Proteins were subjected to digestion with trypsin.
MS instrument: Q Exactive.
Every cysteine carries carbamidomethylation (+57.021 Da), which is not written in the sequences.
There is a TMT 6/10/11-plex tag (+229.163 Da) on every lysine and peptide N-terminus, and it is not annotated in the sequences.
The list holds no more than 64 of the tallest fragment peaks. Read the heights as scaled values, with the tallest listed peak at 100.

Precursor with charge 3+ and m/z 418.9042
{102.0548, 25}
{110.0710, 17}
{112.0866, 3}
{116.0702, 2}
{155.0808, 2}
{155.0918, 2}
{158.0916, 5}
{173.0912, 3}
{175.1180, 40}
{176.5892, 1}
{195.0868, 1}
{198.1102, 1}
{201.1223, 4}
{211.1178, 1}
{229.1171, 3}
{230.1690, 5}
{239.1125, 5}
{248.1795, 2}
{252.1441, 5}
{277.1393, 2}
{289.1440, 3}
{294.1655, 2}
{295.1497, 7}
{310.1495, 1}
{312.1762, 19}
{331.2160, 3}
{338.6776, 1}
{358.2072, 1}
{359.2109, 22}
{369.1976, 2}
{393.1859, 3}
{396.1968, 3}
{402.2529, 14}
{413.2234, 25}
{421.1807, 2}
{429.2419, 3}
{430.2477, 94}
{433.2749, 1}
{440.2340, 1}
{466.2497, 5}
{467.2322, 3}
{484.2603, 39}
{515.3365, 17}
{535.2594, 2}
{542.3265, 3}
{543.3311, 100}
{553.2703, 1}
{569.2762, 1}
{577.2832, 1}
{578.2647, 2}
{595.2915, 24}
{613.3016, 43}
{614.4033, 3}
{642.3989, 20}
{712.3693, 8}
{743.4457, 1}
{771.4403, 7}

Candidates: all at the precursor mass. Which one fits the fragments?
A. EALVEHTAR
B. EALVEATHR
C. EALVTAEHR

Chosen: B (EALVEATHR). Totals of matched b and y ions: 9 for A, 11 for B and 9 for C.

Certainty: 99%
Peak annotations: 543.3311 [b3] | 430.2477 [b2] | 613.3016 [y5] | 175.1180 [y1] | 484.2603 [y4] | 102.0548 [imm E] | 413.2234 [y3] | 595.2915 [y5-H2O] | 359.2109 [b1] | 642.3989 [b4] | 312.1762 [y2] | 515.3365 [a3] | 110.0710 [imm H] | 402.2529 [a2] | 712.3693 [y6] | 295.1497 [y2-NH3] | 771.4403 [b5] | 158.0916 [y1-NH3] | 230.1690 [whole tag] | 239.1125 [int(TH)] | 466.2497 [y4-H2O] | 201.1223 [int(VE-CO)] | 396.1968 [y3-NH3] | 331.2160 [a1] | 173.0912 [int(AT)] | 614.4033 [a4] | 229.1171 [int(VE)] | 112.0866 [imm R-NH3] | 467.2322 [y4-NH3] | 155.0808 [int(AT-H2O)] | 294.1655 [y2-H2O] | 440.2340 [y8-NH3^2+] | 211.1178 [int(TH-CO)] | 310.1495 [int(ATH)] | 743.4457 [a5] | 198.1102 [y3-H2O^2+]